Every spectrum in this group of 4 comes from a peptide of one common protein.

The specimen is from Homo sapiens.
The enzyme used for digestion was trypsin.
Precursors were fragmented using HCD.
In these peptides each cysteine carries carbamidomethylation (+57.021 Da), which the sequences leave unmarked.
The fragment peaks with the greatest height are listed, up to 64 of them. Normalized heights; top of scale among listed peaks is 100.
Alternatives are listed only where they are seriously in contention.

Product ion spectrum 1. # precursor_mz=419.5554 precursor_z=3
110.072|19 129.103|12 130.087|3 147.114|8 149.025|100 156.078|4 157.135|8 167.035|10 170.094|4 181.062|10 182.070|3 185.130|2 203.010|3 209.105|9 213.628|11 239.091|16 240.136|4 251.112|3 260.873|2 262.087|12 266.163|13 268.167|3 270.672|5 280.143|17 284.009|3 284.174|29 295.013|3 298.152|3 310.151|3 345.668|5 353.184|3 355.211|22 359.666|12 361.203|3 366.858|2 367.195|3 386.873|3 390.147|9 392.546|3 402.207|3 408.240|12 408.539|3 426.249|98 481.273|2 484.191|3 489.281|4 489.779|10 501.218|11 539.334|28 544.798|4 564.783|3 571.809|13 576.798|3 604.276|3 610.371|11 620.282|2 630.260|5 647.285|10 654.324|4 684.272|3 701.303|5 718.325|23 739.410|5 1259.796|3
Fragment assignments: [(110.072, "imm H"), (129.103, "y1-H2O"), (130.087, "y1-NH3"), (147.114, "y1"), (157.135, "internal AI-CO"), (185.130, "internal AI"), (209.105, "internal AH"), (213.628, "y4^2"), (251.112, "b4-NH3^2"), (262.087, "b2"), (266.163, "y2-H2O"), (280.143, "internal AAH"), (284.174, "y2"), (355.211, "y3"), (359.666, "b6^2"), (361.203, "y7-H2O^2"), (390.147, "b3"), (408.240, "y4-H2O"), (426.249, "y4"), (489.281, "y9-H2O^2"), (489.779, "y9-NH3^2"), (501.218, "b4-NH3"), (539.334, "y5"), (571.809, "y10^2"), (610.371, "y6"), (630.260, "b5-NH3"), (647.285, "b5"), (654.324, "b6-CH4SO"), (701.303, "b6-NH3"), (718.325, "b6"), (739.410, "y7")]
Rank 1: NM[+15.9949]QKEAIAAHK, firm, 99%

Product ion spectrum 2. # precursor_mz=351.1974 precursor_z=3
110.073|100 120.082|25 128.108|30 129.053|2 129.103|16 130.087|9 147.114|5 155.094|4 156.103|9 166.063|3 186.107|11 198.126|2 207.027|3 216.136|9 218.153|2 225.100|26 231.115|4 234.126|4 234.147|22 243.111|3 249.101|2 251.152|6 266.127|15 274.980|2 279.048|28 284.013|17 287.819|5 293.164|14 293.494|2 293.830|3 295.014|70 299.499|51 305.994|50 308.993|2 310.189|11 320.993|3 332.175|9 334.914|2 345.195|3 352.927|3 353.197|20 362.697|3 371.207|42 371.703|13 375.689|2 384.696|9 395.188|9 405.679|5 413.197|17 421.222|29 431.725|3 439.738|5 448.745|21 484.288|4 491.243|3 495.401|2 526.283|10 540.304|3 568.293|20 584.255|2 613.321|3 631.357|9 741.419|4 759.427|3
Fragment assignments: [(110.073, "imm H"), (120.082, "imm F"), (128.108, "a1"), (129.103, "y1-H2O"), (130.087, "y1-NH3"), (147.114, "y1"), (156.103, "b1"), (186.107, "y3^2"), (216.136, "y2-H2O"), (225.100, "internal HS"), (234.147, "y2"), (251.152, "internal LH"), (266.127, "internal HQ"), (293.164, "b2"), (299.499, "y7^3"), (345.195, "p-H2O^3"), (353.197, "y3-H2O"), (371.207, "y3"), (371.703, "y6-NH3^2"), (413.197, "internal HQF"), (421.222, "b3"), (439.738, "y7-H2O^2"), (448.745, "y7^2"), (484.288, "y4"), (526.283, "internal HQFL"), (568.293, "b4"), (631.357, "y5"), (759.427, "y6")]
Rank 1: [+42.0106]-LHQFLHSK, firm, 99%

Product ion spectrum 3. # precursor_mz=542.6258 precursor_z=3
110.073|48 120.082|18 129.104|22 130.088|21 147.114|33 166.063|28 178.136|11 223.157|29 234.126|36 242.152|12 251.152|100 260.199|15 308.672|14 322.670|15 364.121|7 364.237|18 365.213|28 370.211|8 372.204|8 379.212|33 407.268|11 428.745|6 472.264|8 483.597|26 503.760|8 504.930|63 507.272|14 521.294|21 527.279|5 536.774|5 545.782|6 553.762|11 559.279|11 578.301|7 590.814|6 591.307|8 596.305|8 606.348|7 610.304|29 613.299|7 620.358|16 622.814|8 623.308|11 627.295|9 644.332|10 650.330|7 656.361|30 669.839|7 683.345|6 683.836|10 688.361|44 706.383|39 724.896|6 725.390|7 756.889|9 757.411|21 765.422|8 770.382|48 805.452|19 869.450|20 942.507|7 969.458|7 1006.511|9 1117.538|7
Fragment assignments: [(110.073, "imm H"), (120.082, "imm F"), (129.104, "y1-H2O"), (130.088, "y1-NH3"), (147.114, "y1"), (223.157, "a2"), (242.152, "internal LQ"), (251.152, "b2"), (260.199, "y2"), (364.121, "internal SM[+15.9949]E"), (364.237, "b3"), (370.211, "internal LQQ"), (379.212, "b6^2"), (407.268, "y3"), (428.745, "b7^2"), (472.264, "b8^2"), (503.760, "y8^2"), (504.930, "y12^3"), (507.272, "internal HLQQ"), (521.294, "p-CH4SO^3"), (536.774, "b9-H2O^2"), (545.782, "b9^2"), (559.279, "y9-NH3^2"), (610.304, "b10^2"), (620.358, "b5"), (622.814, "y10-H2O^2"), (623.308, "y10-NH3^2"), (656.361, "y11-CH4SO^2"), (683.345, "y5"), (683.836, "b11^2"), (688.361, "y11^2"), (706.383, "y6-CH4SO"), (724.896, "y12-CH4SO^2"), (756.889, "y12^2"), (757.411, "b6"), (770.382, "y6"), (805.452, "y7-CH4SO"), (869.450, "y7"), (942.507, "y8-CH4SO"), (1006.511, "y8"), (1117.538, "y9-NH3")]
Rank 1: LHLQQHVSM[+15.9949]EFLK, firm, 99%

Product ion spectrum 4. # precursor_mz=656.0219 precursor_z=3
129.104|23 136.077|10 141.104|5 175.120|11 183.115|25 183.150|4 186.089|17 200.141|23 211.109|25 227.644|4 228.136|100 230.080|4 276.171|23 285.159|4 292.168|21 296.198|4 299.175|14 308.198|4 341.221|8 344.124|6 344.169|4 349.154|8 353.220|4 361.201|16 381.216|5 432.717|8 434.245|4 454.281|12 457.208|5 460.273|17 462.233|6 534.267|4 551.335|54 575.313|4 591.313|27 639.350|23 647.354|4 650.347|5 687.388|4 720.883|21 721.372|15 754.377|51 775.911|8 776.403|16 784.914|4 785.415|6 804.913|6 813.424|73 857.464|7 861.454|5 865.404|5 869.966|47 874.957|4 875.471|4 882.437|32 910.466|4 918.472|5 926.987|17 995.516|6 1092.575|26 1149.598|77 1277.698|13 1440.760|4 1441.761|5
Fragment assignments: [(136.077, "imm Y"), (175.120, "y1"), (186.089, "internal GQ"), (200.141, "a2"), (211.109, "b2-NH3"), (228.136, "b2"), (285.159, "internal NLG"), (292.168, "internal YK"), (299.175, "internal LGQ"), (341.221, "b3"), (349.154, "internal GQY"), (361.201, "y2"), (381.216, "b4-NH3"), (460.273, "y3"), (591.313, "y4"), (639.350, "y10^2"), (650.347, "p-NH3^3"), (720.883, "y11^2"), (754.377, "y5"), (776.403, "y12-NH3^2"), (784.914, "y12^2"), (785.415, "y12^2 13C"), (804.913, "y13-NH3^2"), (813.424, "y13^2"), (857.464, "b8-NH3"), (861.454, "y14-NH3^2"), (865.404, "y6-NH3"), (869.966, "y14^2"), (882.437, "y6"), (918.472, "y15-NH3^2"), (926.987, "y15^2"), (995.516, "y7"), (1092.575, "y8"), (1149.598, "y9"), (1277.698, "y10"), (1440.760, "y11"), (1441.761, "y11 13C")]
Rank 1: LNLGQYKGPIQYMVWR, firm, 99%

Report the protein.
E3 ubiquitin-protein ligase TRIM69 (TRIM69, Q86WT6).

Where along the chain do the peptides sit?
NMQKEAIAAHK (183-193), LHLQQHVSMEFLK (197-209), LHQFLHSK (210-217), LNLGQYKGPIQYMVWR (297-312).

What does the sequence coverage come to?
They account for 48 of the protein's 500 residues (10%).